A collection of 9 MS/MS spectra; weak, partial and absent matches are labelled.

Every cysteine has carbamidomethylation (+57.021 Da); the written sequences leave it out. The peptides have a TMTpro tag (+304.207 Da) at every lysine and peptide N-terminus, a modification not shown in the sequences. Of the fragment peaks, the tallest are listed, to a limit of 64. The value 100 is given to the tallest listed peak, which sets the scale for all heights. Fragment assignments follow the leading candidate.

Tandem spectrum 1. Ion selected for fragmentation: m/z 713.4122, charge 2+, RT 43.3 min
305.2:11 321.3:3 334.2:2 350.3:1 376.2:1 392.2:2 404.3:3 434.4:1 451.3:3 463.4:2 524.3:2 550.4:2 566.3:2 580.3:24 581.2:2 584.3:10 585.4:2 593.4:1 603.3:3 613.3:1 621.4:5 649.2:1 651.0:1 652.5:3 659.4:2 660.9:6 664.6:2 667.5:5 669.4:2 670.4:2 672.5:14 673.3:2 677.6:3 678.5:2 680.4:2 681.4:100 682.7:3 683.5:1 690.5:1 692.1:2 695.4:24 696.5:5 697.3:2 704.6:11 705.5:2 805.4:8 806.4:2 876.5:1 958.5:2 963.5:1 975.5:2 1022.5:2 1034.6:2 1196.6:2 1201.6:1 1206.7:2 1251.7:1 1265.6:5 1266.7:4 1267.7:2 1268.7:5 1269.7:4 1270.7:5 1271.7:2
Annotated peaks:
  451.3 y(1)
  550.4 b(3)
  580.3 y(2)
  581.2 y(2) iso1
  603.3 b(4)-H2O
  621.4 b(4)
  704.6 p-H2O++
  805.4 y(4)
  806.4 y(4) iso1
  975.5 b(7)
Candidate peptides:
1) SASAPQEK [almost certain, 99%]
Modified residues: only the fixed ones; Calculated mass: 1424.8120 Da; Backbone bonds with an ion: 4 of 7; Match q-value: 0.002; Source protein: Mitochondrial tRNA methylthiotransferase CDK5RAP1 (CDK5RAP1, Q96SZ6); Protein positions: 71-78; Taxon: Homo sapiens

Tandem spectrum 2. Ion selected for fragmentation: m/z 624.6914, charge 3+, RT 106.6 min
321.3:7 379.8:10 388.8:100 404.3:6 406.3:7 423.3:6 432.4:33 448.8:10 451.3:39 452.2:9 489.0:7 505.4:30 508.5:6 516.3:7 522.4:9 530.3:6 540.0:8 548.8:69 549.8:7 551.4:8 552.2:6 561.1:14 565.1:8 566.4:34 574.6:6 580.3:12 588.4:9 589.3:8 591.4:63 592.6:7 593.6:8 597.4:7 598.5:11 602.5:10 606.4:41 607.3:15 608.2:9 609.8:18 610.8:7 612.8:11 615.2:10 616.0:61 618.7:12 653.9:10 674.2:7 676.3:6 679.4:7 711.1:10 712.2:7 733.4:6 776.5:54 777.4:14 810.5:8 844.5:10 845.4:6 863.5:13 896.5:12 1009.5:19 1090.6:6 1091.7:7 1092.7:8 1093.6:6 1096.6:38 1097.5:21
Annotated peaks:
  388.8 y(4)++
  404.3 b(1)
  423.3 y(5)-H2O++
  432.4 y(5)++
  448.8 b(5)++
  451.3 y(1)
  452.2 y(1) iso1
  489.0 y(6)++
  505.4 b(6)++ or a(2)
  540.0 b(7)-H2O++
  548.8 b(7)++
  566.4 y(2)
  588.4 b(8)-H2O++
  597.4 b(8)++
  618.7 p-H2O+++
  653.9 b(9)++
  679.4 y(3)
  733.4 b(4)
  776.5 y(4)
  777.4 y(4) iso1
  863.5 y(5)
  896.5 b(5)
  1009.5 b(6)
  1096.6 b(7)
  1097.5 b(7) iso1
Candidate peptides:
1) VEAEYLSPLDK [almost certain, 99%]
Modified residues: only the fixed ones; Calculated mass: 1871.0537 Da; Backbone bonds with an ion: 8 of 10; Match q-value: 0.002; Source protein: Zinc finger protein 217 (ZNF217, O75362); Protein positions: 100-110; Taxon: Homo sapiens

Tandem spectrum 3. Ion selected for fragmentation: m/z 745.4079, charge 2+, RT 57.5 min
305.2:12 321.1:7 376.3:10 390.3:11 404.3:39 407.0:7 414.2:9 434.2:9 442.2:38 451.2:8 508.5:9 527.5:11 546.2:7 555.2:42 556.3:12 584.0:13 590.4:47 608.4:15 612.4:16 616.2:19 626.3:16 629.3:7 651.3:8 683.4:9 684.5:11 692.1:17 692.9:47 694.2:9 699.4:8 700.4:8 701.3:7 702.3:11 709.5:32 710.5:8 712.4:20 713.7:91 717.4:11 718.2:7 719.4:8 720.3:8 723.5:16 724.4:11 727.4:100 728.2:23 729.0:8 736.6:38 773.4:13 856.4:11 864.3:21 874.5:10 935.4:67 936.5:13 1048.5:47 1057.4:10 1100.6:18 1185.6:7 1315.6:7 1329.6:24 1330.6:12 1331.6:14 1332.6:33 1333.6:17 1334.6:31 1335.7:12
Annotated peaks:
  414.2 a(1)
  442.2 b(1)
  555.2 b(2)
  556.3 b(2) iso1
  608.4 b(3)-H2O
  616.2 y(5)
  626.3 b(3)
  699.4 y(6)-H2O
  717.4 y(6)
  736.6 p-H2O++
  773.4 b(4)
  856.4 b(5)-H2O
  864.3 y(7)
  874.5 b(5)
  935.4 y(8)
  936.5 y(8) iso1
  1048.5 y(9)
  1100.6 b(7)
  1315.6 b(9)
Candidate peptides:
1) HIAFTPESQR [almost certain, 99%]
Modified residues: only the fixed ones; Calculated mass: 1488.8010 Da; Backbone bonds with an ion: 7 of 9; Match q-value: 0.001; Source protein: Serine/threonine-protein phosphatase 6 regulatory subunit 3 (PPP6R3, Q5H9R7); Protein positions: 627-636; Taxon: Homo sapiens

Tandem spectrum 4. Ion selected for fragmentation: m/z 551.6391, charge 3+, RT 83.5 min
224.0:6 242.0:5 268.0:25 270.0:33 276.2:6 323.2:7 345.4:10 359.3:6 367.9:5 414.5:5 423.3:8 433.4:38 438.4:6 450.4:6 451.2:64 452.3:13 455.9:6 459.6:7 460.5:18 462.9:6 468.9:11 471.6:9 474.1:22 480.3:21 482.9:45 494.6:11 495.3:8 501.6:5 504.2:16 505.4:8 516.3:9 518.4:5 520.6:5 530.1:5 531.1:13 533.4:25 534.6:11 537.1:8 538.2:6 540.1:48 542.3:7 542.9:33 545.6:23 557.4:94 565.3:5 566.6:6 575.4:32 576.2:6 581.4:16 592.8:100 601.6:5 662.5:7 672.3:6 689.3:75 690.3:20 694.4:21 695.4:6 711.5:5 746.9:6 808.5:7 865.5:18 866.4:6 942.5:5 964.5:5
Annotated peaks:
  276.2 y(2)
  345.4 y(6)++
  423.3 y(8)++
  433.4 b(5)++
  480.3 y(9)++
  482.9 b(6)++
  504.2 y(4)
  531.1 b(7)-H2O++
  540.1 b(7)++
  545.6 p-H2O+++
  575.4 y(5) or b(8)++
  581.4 b(2)
  672.3 y(6)-NH3
  689.3 y(6) or b(10)++
  694.4 b(3)
  695.4 b(3) iso1
  808.5 b(4)
  865.5 b(5)
  866.4 b(5) iso1
  964.5 b(6)
Candidate peptides:
1) YLINGVNANNTR [almost certain, 99%]
Modified residues: only the fixed ones; Calculated mass: 1651.8967 Da; Backbone bonds with an ion: 8 of 11; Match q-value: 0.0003; Source protein: Structural maintenance of chromosomes protein 2 (SMC2, O95347); Protein positions: 115-126; Taxon: Homo sapiens

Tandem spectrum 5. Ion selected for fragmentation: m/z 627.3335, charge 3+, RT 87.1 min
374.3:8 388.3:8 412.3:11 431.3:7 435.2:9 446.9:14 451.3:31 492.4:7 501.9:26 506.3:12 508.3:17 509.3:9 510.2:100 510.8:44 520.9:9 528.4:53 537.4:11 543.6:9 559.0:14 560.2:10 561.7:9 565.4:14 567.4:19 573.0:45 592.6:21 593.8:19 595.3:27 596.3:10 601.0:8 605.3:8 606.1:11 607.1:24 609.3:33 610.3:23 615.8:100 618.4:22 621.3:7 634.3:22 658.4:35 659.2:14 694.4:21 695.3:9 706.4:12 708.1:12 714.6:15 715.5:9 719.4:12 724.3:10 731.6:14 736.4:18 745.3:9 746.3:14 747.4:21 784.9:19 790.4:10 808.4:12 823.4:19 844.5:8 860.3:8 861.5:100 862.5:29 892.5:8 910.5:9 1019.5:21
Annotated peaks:
  431.3 b(5)++
  435.2 y(3)
  506.3 y(4)
  510.2 y(9)++
  567.4 y(10)++
  621.3 p-H2O+++
  634.3 b(3)
  694.4 y(6)
  695.3 y(6) iso1
  747.4 b(4)
  808.4 y(7)
  844.5 b(13)-H2O++ or b(5)-NH3
  861.5 b(5)
  862.5 b(5) iso1
  1019.5 y(9)
Candidate peptides:
1) SLELNPNNSTAM[Oxidation]LR [almost certain, 99%]
Modified residues: oxidation on M12; Calculated mass: 1878.9794 Da; Backbone bonds with an ion: 7 of 13; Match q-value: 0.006; Source protein: Protein SGT1 homolog (SUGT1, Q9Y2Z0); Protein positions: 71-84; Taxon: Homo sapiens

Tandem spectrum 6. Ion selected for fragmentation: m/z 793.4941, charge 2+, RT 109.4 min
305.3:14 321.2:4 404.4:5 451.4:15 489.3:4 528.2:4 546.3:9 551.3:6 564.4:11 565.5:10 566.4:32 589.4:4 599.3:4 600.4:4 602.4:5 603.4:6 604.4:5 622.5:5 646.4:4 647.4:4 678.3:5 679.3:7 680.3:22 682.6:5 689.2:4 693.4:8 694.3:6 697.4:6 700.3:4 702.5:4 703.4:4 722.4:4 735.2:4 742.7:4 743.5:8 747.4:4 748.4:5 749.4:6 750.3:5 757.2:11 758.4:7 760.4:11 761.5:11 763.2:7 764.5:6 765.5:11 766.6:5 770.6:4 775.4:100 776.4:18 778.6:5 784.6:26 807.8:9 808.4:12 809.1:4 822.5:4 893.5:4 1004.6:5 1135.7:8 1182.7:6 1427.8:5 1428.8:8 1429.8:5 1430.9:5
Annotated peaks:
  404.4 b(1)
  451.4 y(1)
  546.3 y(2)-H2O
  551.3 b(2)
  564.4 y(2)
  622.5 b(3)
  693.4 b(4)
  747.4 y(4)-NH3
  764.5 y(4)
  784.6 p-H2O++
  822.5 b(5)
  893.5 y(5)
  1004.6 b(7)-H2O
  1135.7 b(8)
  1182.7 y(8)
Candidate peptides:
1) VFAAESIIK [almost certain, 99%]
Modified residues: only the fixed ones; Calculated mass: 1584.9736 Da; Backbone bonds with an ion: 7 of 8; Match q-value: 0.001; Source protein: Chromobox protein homolog 6 (CBX6, O95503); Protein positions: 10-18; Taxon: Homo sapiens

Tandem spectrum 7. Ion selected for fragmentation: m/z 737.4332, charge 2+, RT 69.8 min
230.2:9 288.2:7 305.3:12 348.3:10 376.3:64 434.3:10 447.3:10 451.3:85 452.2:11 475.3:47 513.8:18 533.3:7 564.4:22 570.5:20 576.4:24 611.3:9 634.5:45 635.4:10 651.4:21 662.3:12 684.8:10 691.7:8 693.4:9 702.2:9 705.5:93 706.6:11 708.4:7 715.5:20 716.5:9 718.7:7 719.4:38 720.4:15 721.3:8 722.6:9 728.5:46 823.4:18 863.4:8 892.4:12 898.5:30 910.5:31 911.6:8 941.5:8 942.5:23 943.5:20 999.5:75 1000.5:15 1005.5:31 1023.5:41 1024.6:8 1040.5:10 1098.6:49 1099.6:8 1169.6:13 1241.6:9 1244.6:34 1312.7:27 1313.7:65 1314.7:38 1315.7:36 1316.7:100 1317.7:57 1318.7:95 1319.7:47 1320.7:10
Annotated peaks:
  348.3 a(1)
  376.3 b(1)
  434.3 y(1)-NH3
  447.3 a(2)
  451.3 y(1)
  452.2 y(1) iso1
  475.3 b(2)
  564.4 y(2)
  576.4 b(3)
  651.4 y(3)
  708.4 a(4)
  728.5 p-H2O++
  823.4 b(5)
  892.4 b(6)-H2O
  898.5 y(5)
  910.5 b(6)
  911.6 b(6) iso1
  999.5 y(6)
  1000.5 y(6) iso1
  1005.5 b(7)-H2O
  1023.5 b(7)
  1024.6 b(7) iso1
  1098.6 y(7)
  1099.6 y(7) iso1
Candidate peptides:
1) AVTCSSIK [almost certain, 98%]
Modified residues: only the fixed ones; Calculated mass: 1472.8518 Da; Backbone bonds with an ion: 6 of 7; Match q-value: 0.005; Source protein: A-kinase anchor protein 13 (AKAP13, Q12802); Protein positions: 931-938; Taxon: Homo sapiens

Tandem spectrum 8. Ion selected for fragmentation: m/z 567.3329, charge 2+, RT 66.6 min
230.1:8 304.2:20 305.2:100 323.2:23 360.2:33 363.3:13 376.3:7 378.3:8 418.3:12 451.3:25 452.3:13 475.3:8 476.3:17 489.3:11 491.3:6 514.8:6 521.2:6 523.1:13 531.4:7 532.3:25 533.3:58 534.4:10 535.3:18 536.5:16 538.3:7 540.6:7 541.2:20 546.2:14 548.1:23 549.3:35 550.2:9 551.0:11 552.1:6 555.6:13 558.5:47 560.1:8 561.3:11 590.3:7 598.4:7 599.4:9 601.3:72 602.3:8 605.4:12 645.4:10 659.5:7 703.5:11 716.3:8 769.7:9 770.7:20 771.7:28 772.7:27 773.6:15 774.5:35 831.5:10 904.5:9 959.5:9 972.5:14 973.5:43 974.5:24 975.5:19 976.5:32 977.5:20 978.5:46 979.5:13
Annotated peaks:
  360.2 y(3)
  418.3 b(1)
  489.3 y(4)
  531.4 b(2)
  558.5 p-H2O++
  645.4 b(3)
  716.3 y(6)
  774.5 b(4)
  831.5 b(5)
  959.5 b(6)
Candidate peptides:
1) LLNEGQR [about even, 45%]
2) LNLEQGR [less likely, 35%]

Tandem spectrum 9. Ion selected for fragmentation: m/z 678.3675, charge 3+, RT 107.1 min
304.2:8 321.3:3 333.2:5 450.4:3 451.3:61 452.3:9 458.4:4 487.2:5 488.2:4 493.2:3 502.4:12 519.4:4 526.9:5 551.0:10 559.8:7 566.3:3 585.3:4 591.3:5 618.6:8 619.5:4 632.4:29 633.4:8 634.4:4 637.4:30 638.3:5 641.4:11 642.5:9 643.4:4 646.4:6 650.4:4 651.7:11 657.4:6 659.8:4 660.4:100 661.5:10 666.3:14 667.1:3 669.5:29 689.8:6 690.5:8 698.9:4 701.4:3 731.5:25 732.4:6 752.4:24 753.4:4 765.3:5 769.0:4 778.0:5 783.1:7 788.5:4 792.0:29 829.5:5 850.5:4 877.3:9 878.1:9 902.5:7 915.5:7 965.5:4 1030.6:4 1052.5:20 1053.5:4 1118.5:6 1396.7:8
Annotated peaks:
  451.3 y(1)
  452.3 y(1) iso1
  458.4 y(4)++
  502.4 b(7)++
  519.4 b(2)
  551.0 b(8)-H2O++
  559.8 b(8)++
  566.3 y(6)++
  632.4 b(3)
  633.4 b(3) iso1
  637.4 y(2)
  638.3 y(2) iso1
  641.4 b(9)++
  651.7 y(8)++
  689.8 b(10)-H2O++
  698.9 b(10)++
  701.4 y(9)++
  731.5 b(4)
  732.4 b(4) iso1
  752.4 y(3)
  753.4 y(3) iso1
  788.5 b(5)
  792.0 b(11)++
  902.5 b(6)
  915.5 y(4)
  1030.6 y(5)
  1118.5 b(8)
  1396.7 b(10)
Candidate peptides:
1) DVIVGNTDYDWK [almost certain, 99%]
Modified residues: only the fixed ones; Calculated mass: 2032.0763 Da; Backbone bonds with an ion: 10 of 11; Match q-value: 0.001; Source protein: E3 ISG15--protein ligase HERC5 (HERC5, Q9UII4); Protein positions: 907-918; Taxon: Homo sapiens

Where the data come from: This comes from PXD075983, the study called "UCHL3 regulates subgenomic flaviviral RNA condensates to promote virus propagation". Taxonomy: Homo sapiens. Protease used: trypsin. Spectra were acquired by CID fragmentation; the instrument was Q Exactive HF. MS2 resolution: low (0.5 m/z tolerance).